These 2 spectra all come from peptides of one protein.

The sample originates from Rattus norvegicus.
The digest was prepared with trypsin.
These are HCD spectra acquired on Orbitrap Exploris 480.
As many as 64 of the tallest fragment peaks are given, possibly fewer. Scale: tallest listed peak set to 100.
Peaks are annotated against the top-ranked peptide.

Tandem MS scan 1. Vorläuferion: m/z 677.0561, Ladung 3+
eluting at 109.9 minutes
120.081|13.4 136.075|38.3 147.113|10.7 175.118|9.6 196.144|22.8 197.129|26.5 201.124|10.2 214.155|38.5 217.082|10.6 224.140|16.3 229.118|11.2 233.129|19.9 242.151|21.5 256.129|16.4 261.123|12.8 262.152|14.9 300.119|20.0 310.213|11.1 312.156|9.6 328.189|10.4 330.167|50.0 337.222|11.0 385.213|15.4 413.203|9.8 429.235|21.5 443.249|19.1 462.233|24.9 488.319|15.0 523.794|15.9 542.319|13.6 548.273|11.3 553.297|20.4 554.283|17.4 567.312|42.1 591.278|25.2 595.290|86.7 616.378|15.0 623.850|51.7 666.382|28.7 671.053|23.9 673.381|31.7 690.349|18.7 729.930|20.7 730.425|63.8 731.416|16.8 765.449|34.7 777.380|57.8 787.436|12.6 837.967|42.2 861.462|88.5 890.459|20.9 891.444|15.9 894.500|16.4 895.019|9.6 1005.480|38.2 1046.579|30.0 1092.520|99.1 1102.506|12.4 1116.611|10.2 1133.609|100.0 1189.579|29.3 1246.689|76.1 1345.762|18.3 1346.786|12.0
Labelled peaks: 175.12 y1 +R, 262.15 y2 +S, 488.32 y4 +LL, 616.38 y5 +Q, 730.43 y6 +N, 861.46 y7 +M, 1046.58 y8 +K[Carbamidomethyl], 523.79 y8++, 1133.61 y9 +S, 567.31 y9++, 1246.69 y10 +I, 623.85 y10++, 1345.76 y11 +V, 673.38 y11++, 729.93 y12++ +L, 787.44 y13++ +D, 837.97 y14++ +T, 894.50 y15++ +I, 242.15 b2 +QL, 224.14 b2-H2O, 337.22 b3-H2O, 553.30 b5-H2O, 554.28 b5-NH3, 666.38 b6-H2O, 765.45 b7-H2O, 214.16 a2, 671.05 precursor-H2O+++, 201.12 int IS, 217.08 int TD, 229.12 int DL, 312.16 int ITD-H2O, 328.19 int DLV, 330.17 int ITD, 429.24 int TDLV, 443.25 int LITD
Shortlist:
1. QLITDLVISK[Carbamidomethyl]MNQLLSR, 90%

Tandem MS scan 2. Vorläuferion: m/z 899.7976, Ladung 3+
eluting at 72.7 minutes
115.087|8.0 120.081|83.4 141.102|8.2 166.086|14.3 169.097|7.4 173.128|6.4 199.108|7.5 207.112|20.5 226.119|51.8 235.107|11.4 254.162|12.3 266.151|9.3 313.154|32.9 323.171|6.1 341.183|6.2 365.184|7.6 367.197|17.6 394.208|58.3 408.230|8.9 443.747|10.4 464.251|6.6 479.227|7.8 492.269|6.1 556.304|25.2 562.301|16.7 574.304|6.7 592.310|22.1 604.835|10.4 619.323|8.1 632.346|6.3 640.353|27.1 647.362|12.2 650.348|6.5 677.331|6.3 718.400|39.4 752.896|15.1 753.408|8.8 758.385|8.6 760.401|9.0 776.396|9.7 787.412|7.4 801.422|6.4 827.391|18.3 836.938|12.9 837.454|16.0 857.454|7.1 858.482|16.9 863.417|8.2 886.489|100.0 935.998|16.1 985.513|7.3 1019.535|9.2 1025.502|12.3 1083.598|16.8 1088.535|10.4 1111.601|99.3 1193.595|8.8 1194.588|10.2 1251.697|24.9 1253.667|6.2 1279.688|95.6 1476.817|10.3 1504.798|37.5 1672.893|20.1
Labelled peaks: 166.09 y1 +F, 313.15 y2 +F, 827.39 y8, 1025.50 y10 +PT, 1193.60 y12 +PA, 254.16 b2 +RP, 647.36 b6, 718.40 b7 +A, 408.23 b8++ +P, 886.49 b9 +A, 443.75 b9++, 492.27 b10++ +P, 1111.60 b11 +Q, 556.30 b11++, 604.84 b12++ +P, 1279.69 b13 +A, 640.35 b13++, 1504.80 b15 +PQ, 752.90 b15++, 801.42 b16++ +P, 1672.89 b17 +A, 836.94 b17++, 936.00 b19++ +PT, 1019.54 b21-NH3++, 1251.70 a13, 141.10 int PA-CO, 169.10 int PA, 199.11 int PT, 207.11 int SF-CO, 226.12 int PQ, 235.11 int SF, 266.15 int PPA, 323.17 int PQP, 341.18 int PSVG, 367.20 int PAPT, 394.21 int PPAQ, 464.25 int PAPTP, 562.30 int PPPAQA, 592.31 int PQPAPT, 619.32 int PQPAPQ, 120.08 immonium F, 1194.59 y12 iso1
Shortlist:
1. RPPPAQAPAPQPAPQPAPTPSVGSSFF, 99%

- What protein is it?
  Synapsin-2 (Syn2, Q63537).

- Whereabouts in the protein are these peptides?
  RPPPAQAPAPQPAPQPAPTPSVGSSFF (59-85), QLITDLVISKMNQLLSR (405-421).

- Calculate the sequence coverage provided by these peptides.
  44 of the 586 residues, or 8%.